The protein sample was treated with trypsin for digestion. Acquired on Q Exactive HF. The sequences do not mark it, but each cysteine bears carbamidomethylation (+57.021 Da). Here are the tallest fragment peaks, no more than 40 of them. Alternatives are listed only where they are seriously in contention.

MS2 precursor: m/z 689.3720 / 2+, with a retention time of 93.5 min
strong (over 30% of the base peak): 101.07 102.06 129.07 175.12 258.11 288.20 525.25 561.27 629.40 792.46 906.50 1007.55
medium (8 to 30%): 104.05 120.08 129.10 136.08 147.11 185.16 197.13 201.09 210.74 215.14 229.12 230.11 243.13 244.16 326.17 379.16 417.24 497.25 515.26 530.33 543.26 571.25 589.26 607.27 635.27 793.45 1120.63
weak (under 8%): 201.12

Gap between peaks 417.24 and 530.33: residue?
The spacing comes out at 113.09. That corresponds to leucine or isoleucine (L/I), residue mass 113.08.

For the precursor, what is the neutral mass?
In daltons, 1376.729, from (m/z − 1.00728) × 2.

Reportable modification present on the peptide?
None to report.

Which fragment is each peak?
y1+ +R 175.12
y2+ +L 288.20
y3+ +E 417.24
y4+ +I 530.33
y5+ +V 629.40
y6+ +Y 792.46
y7+ +N 906.50
y8+ +T 1007.55
y9+ +I 1120.63
b2+ +GA 129.07
b3+ +E 258.11
a2+ 101.07
a3+ 230.11
int. IT-H2O 197.13
int. AE 201.09
int. IT 215.14
int. EI 243.13
int. TNY 379.16
Imm-E 102.06
Imm-Y 136.08
y6+ isotope 793.45

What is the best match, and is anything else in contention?
1. GAEITNYVIELR [near certain, 99%]